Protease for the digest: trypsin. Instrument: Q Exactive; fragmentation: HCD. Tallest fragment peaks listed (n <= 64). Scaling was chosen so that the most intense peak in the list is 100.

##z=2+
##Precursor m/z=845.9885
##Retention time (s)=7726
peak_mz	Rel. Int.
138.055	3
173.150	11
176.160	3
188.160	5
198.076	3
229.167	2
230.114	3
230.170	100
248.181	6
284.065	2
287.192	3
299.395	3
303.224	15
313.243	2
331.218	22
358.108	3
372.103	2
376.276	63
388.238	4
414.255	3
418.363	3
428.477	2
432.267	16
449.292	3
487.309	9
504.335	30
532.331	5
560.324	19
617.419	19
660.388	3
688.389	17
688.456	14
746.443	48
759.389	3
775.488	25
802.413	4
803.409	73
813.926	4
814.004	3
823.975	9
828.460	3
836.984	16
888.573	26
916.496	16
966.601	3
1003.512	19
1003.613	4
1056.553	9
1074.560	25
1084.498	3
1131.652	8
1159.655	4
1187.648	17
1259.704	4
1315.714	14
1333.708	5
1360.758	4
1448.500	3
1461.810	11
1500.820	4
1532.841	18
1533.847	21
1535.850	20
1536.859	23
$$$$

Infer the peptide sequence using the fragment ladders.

Neutral precursor mass: 1689.962 Da, from m/z 845.9885 at charge 2+.

y ladder as read from the C-terminus, with water plus a proton (19.018) as the base:
y1 376.276: +357.258 = K(+229.16)
y2 504.335: +128.059 = Q
y3 617.419: +113.084 = L/I
y4 688.456: +71.037 = A
y5 775.488: +87.032 = S
y6 888.573: +113.085 = L/I
y8 1131.652: +243.079 = a gap, perhaps D + Q, or E + N
y9 1259.704: +128.052 = Q
y10 1360.758: +101.054 = T
Spacing between the final y ion and MH+: 330.21 = T with the terminal +229.16

b ladder, read from the N-terminal end, beginning with a proton (1.007):
b1 331.218: +330.211 = T with the terminal +229.16
b2 432.267: +101.049 = T
b3 560.324: +128.057 = Q
b4 688.389: +128.065 = Q
b5 803.409: +115.020 = D
b6 916.496: +113.087 = L/I
b8 1074.560: +158.064 = a gap, perhaps A + S, or G + T
b9 1187.648: +113.088 = L/I
b10 1315.714: +128.066 = Q
Mass difference, last b ion to MH+ minus H2O: 357.25 = K(+229.16)

We match the spectrum to (tmt)-TTQQDLSALQK(tmt), calculated mass 1689.967 Da. Telling L from I takes more than these masses.

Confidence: firm
Peak annotations: 230.114: internal TQ | 230.170: tag ion | 303.224: a1 | 331.218: b1 | 376.276: y1 | 414.255: b2-H2O | 432.267: b2 | 487.309: y2-NH3 | 504.335: y2 | 532.331: a3 | 560.324: b3 | 617.419: y3 | 660.388: a4 | 688.389: b4 | 688.456: y4 | 775.488: y5 | 803.409: b5 | 836.984: precursor-H2O++ | 888.573: y6 | 916.496: b6 | 1056.553: b8-H2O | 1074.560: b8 | 1131.652: y8 | 1159.655: a9 | 1187.648: b9 | 1259.704: y9 | 1315.714: b10 | 1360.758: y10